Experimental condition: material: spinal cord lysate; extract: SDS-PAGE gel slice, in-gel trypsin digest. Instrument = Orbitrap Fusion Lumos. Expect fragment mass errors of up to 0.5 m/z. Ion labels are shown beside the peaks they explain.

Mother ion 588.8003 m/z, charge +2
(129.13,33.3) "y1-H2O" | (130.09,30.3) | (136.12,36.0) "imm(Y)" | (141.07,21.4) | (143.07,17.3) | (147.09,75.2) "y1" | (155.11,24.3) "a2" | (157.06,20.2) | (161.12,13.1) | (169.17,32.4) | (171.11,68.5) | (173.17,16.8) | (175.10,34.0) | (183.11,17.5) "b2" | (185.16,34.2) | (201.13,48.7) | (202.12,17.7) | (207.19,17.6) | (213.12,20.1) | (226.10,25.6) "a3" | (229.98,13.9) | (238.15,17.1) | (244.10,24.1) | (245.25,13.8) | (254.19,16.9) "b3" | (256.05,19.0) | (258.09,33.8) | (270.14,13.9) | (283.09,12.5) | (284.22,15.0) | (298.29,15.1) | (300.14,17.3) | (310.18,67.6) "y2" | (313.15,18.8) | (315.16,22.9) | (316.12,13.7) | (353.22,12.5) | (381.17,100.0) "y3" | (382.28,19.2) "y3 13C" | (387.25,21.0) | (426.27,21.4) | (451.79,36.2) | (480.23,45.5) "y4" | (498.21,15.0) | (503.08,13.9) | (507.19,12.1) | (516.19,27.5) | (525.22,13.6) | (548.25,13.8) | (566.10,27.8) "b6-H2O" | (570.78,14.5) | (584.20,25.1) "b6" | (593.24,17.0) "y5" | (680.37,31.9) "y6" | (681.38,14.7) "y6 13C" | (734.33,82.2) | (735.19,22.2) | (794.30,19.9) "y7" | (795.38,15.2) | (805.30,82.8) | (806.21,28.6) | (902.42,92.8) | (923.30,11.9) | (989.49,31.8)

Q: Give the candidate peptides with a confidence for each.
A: (-h2o)-EAAENSLVAYK, probability 0.99

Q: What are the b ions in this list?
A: b2, b3 and b6.

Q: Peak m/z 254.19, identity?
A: Ion b3 is the peak at m/z 254.19: the first 3 residues (EAA), charge 1+.